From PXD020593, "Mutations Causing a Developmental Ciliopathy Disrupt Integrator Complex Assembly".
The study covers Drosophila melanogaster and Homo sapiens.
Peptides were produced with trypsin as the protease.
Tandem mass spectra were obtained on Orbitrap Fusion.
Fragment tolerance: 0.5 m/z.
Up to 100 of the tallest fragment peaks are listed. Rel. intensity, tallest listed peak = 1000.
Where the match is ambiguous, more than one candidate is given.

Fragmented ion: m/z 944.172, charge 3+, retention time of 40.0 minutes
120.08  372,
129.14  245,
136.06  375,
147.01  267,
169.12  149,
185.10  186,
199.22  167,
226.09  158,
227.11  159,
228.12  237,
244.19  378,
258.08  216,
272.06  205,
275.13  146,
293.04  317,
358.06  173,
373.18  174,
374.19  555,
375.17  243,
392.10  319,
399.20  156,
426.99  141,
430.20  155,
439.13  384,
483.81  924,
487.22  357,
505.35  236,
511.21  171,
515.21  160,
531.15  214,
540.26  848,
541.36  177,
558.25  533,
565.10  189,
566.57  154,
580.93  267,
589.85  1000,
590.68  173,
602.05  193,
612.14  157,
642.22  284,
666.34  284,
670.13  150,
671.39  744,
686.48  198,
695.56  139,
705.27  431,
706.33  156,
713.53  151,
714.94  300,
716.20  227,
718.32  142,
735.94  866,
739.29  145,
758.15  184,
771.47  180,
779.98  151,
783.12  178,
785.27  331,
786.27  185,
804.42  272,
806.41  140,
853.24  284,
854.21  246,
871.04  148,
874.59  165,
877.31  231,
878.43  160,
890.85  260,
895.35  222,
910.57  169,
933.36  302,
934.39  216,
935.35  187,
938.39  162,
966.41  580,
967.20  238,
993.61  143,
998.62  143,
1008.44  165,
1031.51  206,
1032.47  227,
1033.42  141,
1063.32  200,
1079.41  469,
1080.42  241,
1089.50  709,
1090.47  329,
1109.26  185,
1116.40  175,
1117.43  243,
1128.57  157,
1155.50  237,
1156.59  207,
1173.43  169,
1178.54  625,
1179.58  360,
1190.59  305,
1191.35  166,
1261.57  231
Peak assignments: y1+ (147.01) | y2+ (275.13) | y3+ (374.19) | y4+ (487.22) | y5+ (558.25) | y6+ (705.27) | y7+ (804.42) | y8+ (933.36) | y9+ (1032.47) | y10+ (1089.50) | y11+ (1190.59) | y12+ (1261.57) | b2+ (272.06) | b3++ (185.10) | b6+ (642.22) | b7+ (739.29) | b8+ (853.24) | b9+ (966.41) | b9++ (483.81) | b10+ (1079.41) | b11+ (1178.54) | b11++ (589.85) | b12++ (671.39) | b13++ (735.94) | b14++ (785.27) | y2-NH3+ (258.08) | y5-H2O+ or b10++ (540.26) | F immonium (120.08) | Y immonium (136.06) | y6+ isotope (706.33) | y8+ isotope (934.39) | y9+ isotope (1033.42) | b10+ isotope (1080.42) | y10+ isotope (1090.47) | b11+ isotope (1179.58)
ID: DRPEGSPNLLVYEVATGVEVFAIVQK
Match probability: 0.99
Lower-ranked matches: nothing close
Theoretical neutral mass: 2829.4913 Da | From protein: Eukaryotic translation initiation factor 2A (eIF2A, Q9VNX8) | Residues: 113-138 | Observed mass: 2829.494 Da | Residues the ladder does not order: D1-R2, E4-S6